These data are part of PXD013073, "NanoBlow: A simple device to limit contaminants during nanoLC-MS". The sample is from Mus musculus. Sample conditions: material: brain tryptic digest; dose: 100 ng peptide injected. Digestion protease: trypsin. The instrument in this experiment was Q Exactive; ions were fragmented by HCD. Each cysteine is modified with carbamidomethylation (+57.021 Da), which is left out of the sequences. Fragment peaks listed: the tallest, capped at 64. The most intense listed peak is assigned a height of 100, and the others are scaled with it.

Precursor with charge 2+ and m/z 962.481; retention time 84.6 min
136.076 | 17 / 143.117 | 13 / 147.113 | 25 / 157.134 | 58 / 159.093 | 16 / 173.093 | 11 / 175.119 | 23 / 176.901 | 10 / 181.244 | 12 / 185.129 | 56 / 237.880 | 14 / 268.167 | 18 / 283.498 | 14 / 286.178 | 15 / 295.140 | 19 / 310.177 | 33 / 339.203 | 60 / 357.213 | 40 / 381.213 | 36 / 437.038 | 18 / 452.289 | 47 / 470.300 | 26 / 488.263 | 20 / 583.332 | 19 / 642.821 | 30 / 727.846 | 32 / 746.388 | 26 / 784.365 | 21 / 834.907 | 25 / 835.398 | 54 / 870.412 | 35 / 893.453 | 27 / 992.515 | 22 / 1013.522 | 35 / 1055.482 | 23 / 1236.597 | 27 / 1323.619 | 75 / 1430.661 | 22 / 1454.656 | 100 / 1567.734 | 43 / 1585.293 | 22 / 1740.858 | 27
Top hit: AIATLMSDEVFHDIAYK
Match probability: 99%
Chemical formula: C87H134N20O27S
Cleavages seen: 13 of 16
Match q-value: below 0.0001
Species: Mus musculus
Measured neutral mass: 1922.947 Da
Ions assigned: y1 = 147.113 | y2 = 310.177 | y3 = 381.213 | y6 = 746.388 | y7 = 893.453 | y8 = 992.515 | y10 = 1236.597 | y11 = 1323.619 | y12 = 1454.656 | y12 2+ = 727.846 | y13 = 1567.734 | y13 2+ = 784.365 | y14 2+ = 834.907 | y15 2+ = 870.412 | b2 = 185.129 | b4 = 357.213 | b5 = 470.300 | b13 = 1430.661 | b4-H2O = 339.203 | b5-H2O = 452.289 | b6-H2O = 583.332 | a2 = 157.134 | int AT = 173.093 | int IAT-H2O = 268.167 | int IAT = 286.178 | imm. Y = 136.076